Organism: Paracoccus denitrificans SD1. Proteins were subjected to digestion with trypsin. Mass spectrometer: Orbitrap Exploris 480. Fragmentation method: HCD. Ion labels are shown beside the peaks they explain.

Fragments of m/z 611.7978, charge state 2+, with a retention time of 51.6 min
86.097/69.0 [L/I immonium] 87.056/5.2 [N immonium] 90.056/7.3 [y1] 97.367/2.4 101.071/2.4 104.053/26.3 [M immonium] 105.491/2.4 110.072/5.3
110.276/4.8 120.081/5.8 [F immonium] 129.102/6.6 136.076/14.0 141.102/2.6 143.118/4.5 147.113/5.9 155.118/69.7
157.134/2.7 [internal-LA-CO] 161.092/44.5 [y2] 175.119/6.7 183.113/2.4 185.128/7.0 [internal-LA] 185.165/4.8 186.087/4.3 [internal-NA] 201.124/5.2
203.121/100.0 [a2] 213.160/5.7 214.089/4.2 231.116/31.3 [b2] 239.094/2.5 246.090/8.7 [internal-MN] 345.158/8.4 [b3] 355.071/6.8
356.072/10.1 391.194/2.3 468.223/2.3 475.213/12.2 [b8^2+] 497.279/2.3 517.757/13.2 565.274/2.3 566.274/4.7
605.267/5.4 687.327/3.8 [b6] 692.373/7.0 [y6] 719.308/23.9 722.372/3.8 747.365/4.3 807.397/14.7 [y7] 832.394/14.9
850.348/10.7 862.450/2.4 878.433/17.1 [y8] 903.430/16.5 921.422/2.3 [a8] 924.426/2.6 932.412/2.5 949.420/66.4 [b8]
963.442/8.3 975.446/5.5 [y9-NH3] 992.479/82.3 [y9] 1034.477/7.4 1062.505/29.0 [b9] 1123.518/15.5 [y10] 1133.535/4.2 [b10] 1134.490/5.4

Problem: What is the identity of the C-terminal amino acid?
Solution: It is alanine (A).

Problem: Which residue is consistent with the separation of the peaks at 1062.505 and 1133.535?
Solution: A difference of 71.030 is observed; it matches alanine (A), residue mass 71.037.

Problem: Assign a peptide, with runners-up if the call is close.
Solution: VMNADRFDLAA, probability 99%

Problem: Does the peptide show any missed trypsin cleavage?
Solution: 1 altogether: after R6.

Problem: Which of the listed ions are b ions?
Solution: b2, b3, b6, b8, b9 and b10.

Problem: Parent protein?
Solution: Catalase-peroxidase (katG, A1B4Z0), residues 715 to 725.

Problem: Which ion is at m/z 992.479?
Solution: The ion y9 accounts for m/z 992.479: the last 9 residues (NADRFDLAA), charge 1+.